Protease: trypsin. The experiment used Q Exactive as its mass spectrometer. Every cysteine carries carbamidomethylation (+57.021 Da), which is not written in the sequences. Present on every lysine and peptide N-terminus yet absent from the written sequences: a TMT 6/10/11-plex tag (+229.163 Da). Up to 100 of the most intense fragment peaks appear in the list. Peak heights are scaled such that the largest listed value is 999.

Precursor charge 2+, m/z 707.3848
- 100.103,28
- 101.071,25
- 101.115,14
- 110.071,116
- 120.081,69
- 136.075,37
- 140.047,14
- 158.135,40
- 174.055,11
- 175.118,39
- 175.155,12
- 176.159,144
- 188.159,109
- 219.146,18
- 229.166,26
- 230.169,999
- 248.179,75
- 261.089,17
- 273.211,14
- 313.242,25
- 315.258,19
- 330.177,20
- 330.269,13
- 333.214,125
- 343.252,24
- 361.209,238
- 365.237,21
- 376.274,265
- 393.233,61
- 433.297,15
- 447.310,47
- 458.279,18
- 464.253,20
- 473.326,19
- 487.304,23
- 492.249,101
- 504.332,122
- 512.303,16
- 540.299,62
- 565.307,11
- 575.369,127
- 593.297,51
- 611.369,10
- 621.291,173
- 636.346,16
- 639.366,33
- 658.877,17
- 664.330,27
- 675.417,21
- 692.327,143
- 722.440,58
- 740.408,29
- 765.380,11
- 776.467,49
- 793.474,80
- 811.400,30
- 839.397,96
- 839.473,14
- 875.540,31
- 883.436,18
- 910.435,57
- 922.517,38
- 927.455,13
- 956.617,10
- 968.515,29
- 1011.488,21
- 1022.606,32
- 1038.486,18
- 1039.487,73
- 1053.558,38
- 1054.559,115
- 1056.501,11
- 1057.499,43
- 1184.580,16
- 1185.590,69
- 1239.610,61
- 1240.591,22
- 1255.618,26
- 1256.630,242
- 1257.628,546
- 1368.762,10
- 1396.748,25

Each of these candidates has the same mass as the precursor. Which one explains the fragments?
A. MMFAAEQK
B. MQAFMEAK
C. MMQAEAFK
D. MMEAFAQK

Best fit: D
b and y ions matched to peaks: 8 for A, 5 for B, 6 for C and 14 for D.

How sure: confident, 99%
Peaks accounted for:
imm(Q)	101.071
imm(F)	120.081
cleaved tag	230.169
a1	333.214
b1	361.209
y1	376.274
a2	464.253
y2-NH3	487.304
b2	492.249
y2	504.332
y3	575.369
a3	593.297
b3	621.291
a4	664.330
b4	692.327
y4	722.440
y5	793.474
a5	811.400
b5	839.397
b6	910.435
y6	922.517
b7	1038.486
y7	1053.558